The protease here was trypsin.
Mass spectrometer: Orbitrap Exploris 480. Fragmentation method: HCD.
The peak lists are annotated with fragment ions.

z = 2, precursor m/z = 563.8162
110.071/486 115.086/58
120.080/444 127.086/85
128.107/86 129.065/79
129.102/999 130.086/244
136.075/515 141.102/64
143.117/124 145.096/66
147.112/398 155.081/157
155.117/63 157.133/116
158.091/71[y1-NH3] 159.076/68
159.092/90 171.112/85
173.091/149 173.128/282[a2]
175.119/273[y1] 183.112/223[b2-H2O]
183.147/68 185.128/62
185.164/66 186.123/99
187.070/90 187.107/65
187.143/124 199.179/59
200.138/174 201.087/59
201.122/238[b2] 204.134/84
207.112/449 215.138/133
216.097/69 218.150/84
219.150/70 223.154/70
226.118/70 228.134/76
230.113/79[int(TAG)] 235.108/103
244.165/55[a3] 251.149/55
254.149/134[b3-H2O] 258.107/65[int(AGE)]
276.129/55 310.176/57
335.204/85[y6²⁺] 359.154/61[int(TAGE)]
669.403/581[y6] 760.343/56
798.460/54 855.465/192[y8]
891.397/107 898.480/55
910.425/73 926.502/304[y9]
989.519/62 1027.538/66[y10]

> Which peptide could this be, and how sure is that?
VTAGEPLVNAR
ID confidence: very strong